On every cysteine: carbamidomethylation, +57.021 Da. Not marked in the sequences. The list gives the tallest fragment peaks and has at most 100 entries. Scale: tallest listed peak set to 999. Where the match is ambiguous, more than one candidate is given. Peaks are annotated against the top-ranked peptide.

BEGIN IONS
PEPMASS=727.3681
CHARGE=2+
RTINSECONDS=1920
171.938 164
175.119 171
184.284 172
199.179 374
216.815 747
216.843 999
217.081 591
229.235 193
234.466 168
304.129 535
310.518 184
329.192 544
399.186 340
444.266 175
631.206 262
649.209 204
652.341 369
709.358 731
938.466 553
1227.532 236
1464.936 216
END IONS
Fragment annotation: [(175.119, "y(1)"), (329.192, "y(3)"), (652.341, "y(6)"), (709.358, "y(7)"), (938.466, "y(9)"), (217.081, "b(2)"), (399.186, "b(4)-H2O")]
Sequence: SELSVTQGPPEPGR
Confidence: high
PTMs: none | Elemental formula: C61H100N18O23 | Calculated mass: 1452.7209 Da | Precursor mass error: +0.5 ppm | Intensity explained: 42% | Backbone bonds with an ion: 6 of 13 | Species: Bos taurus | Measured neutral mass: 1452.722 Da | Order not fixed by the main ion series: S1-E2, L3-V5, T6-Q7, P9-E11, P12-G13

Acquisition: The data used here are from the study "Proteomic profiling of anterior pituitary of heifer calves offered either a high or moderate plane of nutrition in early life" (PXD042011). The sample analysed here came from Bos taurus. The sample: material: anterior pituitary; time: 21 weeks of age. For digestion, trypsin was used. Measured on Q Exactive HF (HCD).